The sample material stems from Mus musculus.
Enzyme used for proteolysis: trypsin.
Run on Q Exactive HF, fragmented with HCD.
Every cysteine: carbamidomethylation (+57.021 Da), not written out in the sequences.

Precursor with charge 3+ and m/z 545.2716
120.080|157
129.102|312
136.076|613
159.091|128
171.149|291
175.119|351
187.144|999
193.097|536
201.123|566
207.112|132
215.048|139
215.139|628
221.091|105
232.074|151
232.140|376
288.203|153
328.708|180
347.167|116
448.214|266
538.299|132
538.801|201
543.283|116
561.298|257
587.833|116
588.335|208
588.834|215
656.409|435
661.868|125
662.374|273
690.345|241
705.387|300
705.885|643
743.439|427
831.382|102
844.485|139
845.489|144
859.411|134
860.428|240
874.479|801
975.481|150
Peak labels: y2 (232.140), y1 (175.119), y4 (448.214), y5 (561.298), y6 (690.345), b2 (232.074), y9 (975.481), W immonium (159.091), y3 (347.167), y5-H2O (543.283), b7 (831.382)
Sequence: ACWLKDGIELTDGR 0.99
Molecular formula: C70H112N20O23S | Monoisotopic mass: 1632.7930 Da | Precursor error: -0.0 ppm | Explained intensity: 19% | Cleavages seen: 9 of 13 | Organism: Mus musculus | Neutral mass: 1632.793 Da